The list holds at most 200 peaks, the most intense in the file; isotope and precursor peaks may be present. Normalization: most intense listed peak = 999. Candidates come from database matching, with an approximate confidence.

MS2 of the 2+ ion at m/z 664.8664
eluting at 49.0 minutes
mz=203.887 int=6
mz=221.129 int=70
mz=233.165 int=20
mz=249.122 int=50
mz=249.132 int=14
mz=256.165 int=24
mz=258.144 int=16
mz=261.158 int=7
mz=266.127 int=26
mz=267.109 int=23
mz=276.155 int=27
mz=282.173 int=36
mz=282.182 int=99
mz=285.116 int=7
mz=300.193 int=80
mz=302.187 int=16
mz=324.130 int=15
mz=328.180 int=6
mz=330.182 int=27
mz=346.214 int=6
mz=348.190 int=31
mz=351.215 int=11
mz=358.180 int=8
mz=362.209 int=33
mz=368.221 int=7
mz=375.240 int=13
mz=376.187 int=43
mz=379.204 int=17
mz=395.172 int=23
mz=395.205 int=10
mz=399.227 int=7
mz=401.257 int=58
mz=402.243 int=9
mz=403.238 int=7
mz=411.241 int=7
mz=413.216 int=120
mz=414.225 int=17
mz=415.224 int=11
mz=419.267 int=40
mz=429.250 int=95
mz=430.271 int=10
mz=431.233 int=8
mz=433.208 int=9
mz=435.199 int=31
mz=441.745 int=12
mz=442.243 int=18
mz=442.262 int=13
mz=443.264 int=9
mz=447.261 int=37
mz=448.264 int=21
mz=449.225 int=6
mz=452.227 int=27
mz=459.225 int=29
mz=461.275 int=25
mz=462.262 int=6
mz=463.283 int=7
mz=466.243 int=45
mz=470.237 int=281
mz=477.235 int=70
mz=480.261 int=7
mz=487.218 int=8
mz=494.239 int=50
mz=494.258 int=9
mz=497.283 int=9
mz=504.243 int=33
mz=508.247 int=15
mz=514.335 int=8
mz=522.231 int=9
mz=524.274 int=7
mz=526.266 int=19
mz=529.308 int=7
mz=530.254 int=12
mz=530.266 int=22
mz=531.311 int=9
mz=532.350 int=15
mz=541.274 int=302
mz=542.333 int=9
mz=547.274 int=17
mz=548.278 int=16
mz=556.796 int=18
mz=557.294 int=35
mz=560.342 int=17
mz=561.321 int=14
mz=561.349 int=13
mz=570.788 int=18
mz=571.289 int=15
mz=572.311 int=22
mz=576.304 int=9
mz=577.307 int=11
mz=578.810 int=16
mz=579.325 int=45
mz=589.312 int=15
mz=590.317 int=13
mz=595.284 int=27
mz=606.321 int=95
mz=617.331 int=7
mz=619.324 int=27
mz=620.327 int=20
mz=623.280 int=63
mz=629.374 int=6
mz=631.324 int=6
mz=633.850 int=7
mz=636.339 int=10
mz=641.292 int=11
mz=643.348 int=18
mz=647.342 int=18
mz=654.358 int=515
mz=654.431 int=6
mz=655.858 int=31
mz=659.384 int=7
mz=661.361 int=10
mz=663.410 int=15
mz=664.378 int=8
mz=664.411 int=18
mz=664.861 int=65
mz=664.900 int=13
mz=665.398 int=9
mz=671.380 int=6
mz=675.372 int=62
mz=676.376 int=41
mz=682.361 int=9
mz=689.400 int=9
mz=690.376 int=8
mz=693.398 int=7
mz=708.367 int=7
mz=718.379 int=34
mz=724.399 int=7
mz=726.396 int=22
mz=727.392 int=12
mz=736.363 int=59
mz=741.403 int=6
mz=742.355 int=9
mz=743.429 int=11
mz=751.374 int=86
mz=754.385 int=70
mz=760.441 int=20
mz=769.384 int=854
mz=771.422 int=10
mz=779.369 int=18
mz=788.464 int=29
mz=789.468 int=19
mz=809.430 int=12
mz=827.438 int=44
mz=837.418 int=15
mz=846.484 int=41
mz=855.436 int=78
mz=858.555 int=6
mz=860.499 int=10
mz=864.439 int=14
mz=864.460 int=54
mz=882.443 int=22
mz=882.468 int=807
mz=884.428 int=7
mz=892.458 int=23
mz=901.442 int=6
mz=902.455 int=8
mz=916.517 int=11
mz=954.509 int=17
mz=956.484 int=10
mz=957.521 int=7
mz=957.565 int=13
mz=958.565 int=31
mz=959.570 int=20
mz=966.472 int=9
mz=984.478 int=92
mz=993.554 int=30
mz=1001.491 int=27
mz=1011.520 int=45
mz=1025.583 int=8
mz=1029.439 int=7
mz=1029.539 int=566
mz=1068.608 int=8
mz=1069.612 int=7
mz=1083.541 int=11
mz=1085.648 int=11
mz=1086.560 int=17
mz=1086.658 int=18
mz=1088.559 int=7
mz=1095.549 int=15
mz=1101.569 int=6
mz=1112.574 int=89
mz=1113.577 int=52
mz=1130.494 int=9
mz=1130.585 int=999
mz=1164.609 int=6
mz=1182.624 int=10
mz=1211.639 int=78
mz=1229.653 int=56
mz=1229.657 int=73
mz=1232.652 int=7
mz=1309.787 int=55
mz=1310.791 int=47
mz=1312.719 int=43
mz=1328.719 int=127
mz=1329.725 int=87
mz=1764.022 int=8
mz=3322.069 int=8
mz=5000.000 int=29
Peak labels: y2+ +EK = 276.155 | y3+ +H = 413.216 | y4+ +G = 470.237 | y5+ +A = 541.274 | y6+ +L = 654.358 | y7+ +D = 769.384 | y8+ +I = 882.468 | y9+ +F = 1029.539 | y10+ +T = 1130.585 | y11+ +V = 1229.653 | b3+ +VVT = 300.193 | b4+ +F = 447.261 | b5+ +I = 560.342 | b6+ +D = 675.372 | b7+ +L = 788.464 | b9+ +AG = 916.517 | b11+ +HE = 1182.624 | y2-H2O+ = 258.144 | y3-H2O+ = 395.205 | y4-H2O+ = 452.227 | y7-H2O+ = 751.374 | y7-H2O++ = 376.187 | y8-H2O+ = 864.460 | y9-H2O+ = 1011.520 | y10-H2O+ = 1112.574 | y10-H2O++ = 556.796 | y11-H2O+ = 1211.639 | y11-H2O++ = 606.321 | b3-H2O+ = 282.182 | b4-H2O+ = 429.250 | b5-H2O+ = 542.333 | b11-H2O+ = 1164.609 | a4+ = 419.267 | a5+ = 532.350 | parent-H2O++ = 655.858 | parent++ = 664.861 | parent+ = 1328.719 | int. TF-CO = 221.129 | int. FI-CO = 233.165 | int. TF = 249.122 | int. FI = 261.158 | int. AGH = 266.127 | int. HE = 267.109 | int. GHE = 324.130 | int. VTF-H2O = 330.182 | int. VTF = 348.190 | int. TFI = 362.209 | int. VTFI = 461.275 | int. TFID = 477.235 | b4+ isotope = 448.264 | b5+ isotope = 561.349 | b6+ isotope = 676.376 | b7+ isotope = 789.468 | y10-H2O+ isotope = 1113.577 | parent+ isotope = 1329.725
ID: VVTFIDLAGHEK (99%)
Modified residues: none | Share of listed intensity explained: 72% | Bonds covered: 11 of 11 | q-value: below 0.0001 | Neutral mass: 1327.718 Da | Residues the ladder does not order: none

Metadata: The sample material stems from Adineta vaga. Digestion of the proteins employed trypsin. Acquisition instrument: timsTOF Pro.